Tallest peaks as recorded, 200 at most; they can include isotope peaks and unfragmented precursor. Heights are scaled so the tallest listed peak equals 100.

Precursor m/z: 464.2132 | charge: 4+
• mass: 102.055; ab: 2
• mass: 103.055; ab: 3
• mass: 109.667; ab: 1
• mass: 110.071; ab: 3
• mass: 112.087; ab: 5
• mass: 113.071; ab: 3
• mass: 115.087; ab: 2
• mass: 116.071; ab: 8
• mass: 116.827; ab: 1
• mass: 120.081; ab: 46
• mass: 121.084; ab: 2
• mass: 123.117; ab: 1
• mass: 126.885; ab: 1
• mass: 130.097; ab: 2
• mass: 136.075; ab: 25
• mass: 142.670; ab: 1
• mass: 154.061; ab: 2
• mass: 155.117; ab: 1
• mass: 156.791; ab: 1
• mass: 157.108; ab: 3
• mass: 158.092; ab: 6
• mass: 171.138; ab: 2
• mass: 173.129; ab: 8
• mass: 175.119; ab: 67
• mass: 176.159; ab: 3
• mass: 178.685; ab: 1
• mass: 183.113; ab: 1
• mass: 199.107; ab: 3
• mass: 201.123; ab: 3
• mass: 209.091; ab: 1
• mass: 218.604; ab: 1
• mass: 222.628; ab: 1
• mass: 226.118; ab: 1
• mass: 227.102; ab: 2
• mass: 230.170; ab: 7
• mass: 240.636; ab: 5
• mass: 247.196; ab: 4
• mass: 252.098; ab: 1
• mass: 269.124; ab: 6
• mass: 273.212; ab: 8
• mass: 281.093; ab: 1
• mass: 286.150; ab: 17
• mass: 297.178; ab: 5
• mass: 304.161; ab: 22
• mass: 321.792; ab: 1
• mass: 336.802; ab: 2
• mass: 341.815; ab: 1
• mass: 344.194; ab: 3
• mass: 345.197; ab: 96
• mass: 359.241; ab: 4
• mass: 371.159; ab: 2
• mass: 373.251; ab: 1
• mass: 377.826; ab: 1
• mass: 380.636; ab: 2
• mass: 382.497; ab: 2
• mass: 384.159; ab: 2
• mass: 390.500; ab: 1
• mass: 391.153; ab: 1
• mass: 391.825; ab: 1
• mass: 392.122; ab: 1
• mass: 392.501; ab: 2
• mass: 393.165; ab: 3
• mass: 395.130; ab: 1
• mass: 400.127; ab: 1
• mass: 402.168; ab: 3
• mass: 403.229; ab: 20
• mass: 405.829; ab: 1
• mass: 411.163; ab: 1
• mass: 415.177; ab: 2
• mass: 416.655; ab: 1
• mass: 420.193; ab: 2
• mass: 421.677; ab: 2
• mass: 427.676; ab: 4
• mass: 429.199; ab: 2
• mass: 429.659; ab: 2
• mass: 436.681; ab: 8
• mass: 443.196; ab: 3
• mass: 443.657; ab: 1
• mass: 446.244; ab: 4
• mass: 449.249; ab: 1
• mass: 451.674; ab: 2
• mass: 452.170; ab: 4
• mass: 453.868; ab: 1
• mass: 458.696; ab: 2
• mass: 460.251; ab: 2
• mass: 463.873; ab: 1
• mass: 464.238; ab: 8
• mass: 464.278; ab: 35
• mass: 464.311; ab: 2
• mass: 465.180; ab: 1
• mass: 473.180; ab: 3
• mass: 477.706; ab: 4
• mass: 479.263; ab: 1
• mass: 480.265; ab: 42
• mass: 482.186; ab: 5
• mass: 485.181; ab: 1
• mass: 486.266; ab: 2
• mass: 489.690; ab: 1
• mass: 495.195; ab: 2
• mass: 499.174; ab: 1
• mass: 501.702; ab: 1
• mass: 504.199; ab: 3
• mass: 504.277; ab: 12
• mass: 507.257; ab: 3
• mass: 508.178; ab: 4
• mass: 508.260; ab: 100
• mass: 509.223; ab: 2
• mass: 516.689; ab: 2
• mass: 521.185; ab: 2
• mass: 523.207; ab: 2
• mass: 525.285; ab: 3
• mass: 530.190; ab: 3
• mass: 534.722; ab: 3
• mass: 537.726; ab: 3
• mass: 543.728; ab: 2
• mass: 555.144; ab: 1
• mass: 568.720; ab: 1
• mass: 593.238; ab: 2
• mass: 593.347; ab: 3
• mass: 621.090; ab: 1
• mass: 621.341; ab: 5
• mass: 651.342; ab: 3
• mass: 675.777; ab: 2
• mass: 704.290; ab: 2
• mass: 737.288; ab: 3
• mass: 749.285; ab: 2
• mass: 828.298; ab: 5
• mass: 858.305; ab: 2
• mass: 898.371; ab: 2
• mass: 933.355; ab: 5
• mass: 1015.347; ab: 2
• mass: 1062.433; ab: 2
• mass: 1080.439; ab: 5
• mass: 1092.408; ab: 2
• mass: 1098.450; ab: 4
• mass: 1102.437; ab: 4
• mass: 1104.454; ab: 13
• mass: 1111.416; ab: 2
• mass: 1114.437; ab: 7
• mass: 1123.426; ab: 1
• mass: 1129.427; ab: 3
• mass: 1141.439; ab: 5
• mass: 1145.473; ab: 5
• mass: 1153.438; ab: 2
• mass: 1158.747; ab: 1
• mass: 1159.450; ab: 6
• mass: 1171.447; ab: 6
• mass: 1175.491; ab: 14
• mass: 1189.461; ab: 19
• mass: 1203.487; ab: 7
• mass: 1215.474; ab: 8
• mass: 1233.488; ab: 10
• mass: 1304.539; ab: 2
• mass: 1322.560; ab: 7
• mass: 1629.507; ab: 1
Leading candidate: [TMT6plex]-DYIPEC[Carbamidomethyl]SAFTVER and a calcium ion in place of two protons (+37.947 Da), position not fixed by the fragments (highly likely)
Measured neutral mass: 1852.824 Da
Fragment matches: 102.055 immonium E | 112.087 immonium R-NH3 | 120.081 immonium F | 121.084 immonium F 13C | 136.075 immonium Y | 157.108 y1-H2O | 158.092 y1-NH3 | 173.129 int TV-CO | 175.119 y1 | 183.113 int TV-H2O | 201.123 int TV | 230.170 tag ion | 286.150 y2-H2O | 304.161 y2 | 345.197 b1 | 403.229 y3 | 480.265 a2 | 486.266 y4-H2O | 504.277 y4 | 508.260 b2 | 568.720 y9(2+) | 593.347 a3 | 621.341 b3 | 651.342 y5 | 1114.437 b7-H2O | 1175.491 a8 | 1203.487 b8 | 1215.474 y10-H2O | 1233.488 y10

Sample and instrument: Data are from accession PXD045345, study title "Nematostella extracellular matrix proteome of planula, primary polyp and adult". The sample analysed here came from Nematostella vectensis. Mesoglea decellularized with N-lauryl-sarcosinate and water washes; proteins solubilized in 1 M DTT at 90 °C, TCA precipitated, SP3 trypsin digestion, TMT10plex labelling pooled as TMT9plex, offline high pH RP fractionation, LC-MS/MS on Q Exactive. Sample conditions: material: decellularized mesoglea (extracellular matrix). Proteolytic enzyme: trypsin. The instrument was Q Exactive.